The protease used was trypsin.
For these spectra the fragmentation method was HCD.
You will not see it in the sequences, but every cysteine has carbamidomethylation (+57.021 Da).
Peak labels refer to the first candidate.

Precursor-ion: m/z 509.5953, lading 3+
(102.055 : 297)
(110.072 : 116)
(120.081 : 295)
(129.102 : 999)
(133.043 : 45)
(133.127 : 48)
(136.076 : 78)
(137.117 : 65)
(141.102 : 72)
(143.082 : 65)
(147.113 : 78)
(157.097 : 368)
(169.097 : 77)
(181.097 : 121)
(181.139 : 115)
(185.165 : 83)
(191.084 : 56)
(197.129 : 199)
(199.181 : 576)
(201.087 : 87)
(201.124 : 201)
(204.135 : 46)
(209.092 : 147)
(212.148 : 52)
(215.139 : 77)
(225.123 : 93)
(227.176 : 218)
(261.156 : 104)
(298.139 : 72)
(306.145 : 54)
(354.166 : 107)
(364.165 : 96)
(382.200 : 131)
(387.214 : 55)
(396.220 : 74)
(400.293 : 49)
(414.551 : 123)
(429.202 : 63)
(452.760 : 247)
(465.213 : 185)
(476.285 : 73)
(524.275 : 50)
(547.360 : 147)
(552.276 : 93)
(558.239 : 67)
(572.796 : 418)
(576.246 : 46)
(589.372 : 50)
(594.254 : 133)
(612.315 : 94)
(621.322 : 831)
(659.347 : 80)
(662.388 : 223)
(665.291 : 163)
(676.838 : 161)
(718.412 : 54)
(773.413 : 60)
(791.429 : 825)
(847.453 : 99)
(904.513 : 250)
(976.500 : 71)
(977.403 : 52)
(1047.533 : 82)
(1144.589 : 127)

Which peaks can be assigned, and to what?
E immonium (102.055); a2 (129.102); y1 (147.113); b2 (157.097); y2 (204.135); y3 (261.156); internal PAE (298.139); y12+++ (414.551); y5 (476.285); y10++ (524.275); y11++ (572.796); y6 (589.372); y12-H2O++ (612.315); y12++ (621.322); y13-H2O++ (676.838); y7 (718.412); y8 (847.453); y9 (976.500); y10 (1047.533); y11 (1144.589)

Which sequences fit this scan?
GVEPPAEEELSKGGK (confidence 0.99)